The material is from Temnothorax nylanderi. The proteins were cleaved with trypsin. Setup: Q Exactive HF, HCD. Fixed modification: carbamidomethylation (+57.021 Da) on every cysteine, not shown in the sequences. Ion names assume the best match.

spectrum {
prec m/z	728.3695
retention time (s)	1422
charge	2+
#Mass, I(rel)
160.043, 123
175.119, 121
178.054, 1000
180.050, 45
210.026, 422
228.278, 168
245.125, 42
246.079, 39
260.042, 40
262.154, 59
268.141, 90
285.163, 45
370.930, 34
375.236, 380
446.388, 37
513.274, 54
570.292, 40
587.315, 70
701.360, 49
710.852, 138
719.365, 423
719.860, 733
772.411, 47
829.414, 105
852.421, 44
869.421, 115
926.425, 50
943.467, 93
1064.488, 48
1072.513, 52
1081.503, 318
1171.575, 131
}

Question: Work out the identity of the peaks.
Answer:
719.860 precursor-NH3++
719.365 precursor-H2O++
375.236 y3+
1081.503 b10+
1171.575 y11+
175.119 y1+
869.421 b8+
829.414 y8+
943.467 y9+
268.141 b2-NH3+
587.315 y5+
262.154 y2+
513.274 b4+
1072.513 y10+
926.425 y9-NH3+
701.360 y6+
1064.488 b10-NH3+
285.163 b2+
245.125 y2-NH3+
570.292 y5-NH3+

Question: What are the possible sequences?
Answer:
  QRVENGANPDLSR 99%

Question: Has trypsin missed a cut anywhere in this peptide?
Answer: The number of missed sites is 1: after R2.